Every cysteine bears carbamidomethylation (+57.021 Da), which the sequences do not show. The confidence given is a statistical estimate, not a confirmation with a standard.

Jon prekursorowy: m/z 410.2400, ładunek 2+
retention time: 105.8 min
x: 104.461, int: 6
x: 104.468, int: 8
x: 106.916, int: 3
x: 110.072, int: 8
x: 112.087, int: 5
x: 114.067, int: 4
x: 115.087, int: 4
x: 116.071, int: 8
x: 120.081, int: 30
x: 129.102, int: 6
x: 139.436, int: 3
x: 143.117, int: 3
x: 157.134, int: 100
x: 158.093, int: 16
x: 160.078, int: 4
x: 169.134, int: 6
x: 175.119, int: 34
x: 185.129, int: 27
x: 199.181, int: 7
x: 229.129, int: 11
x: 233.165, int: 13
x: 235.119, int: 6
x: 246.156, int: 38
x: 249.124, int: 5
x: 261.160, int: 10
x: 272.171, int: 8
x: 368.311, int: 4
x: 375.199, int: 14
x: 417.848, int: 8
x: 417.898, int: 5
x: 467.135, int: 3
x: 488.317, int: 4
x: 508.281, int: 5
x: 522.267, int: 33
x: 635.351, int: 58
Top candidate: AILFEAR
Probability: 99%
Monoisotopic mass: 818.4650 Da
Precursor error: +0.5 ppm
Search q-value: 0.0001
From protein: Aspartyl/glutamyl-tRNA(Asn/Gln) amidotransferase subunit B (gatB, Q7WEV0)
Position in protein: 230-236
Residues whose order the peaks leave open: A1-I2
Labelled peaks: 112.087 Imm-R-NH3 | 120.081 Imm-F | 157.134 a(2) | 158.093 y(1)-NH3 | 175.119 y(1) | 185.129 b(2) | 229.129 y(2)-NH3 | 233.165 int(LF-CO) | 246.156 y(2) | 261.160 int(LF) | 375.199 y(3) | 522.267 y(4) | 635.351 y(5)

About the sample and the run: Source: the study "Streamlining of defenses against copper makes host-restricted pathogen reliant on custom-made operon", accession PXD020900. The origin of the sample is Bordetella bronchiseptica. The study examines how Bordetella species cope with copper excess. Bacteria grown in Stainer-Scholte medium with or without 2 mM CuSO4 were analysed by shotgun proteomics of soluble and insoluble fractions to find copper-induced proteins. Experimental condition: material: cells; medium: Stainer-Scholte medium. Protein digestion was performed with trypsin. MS/MS acquired on Q Exactive.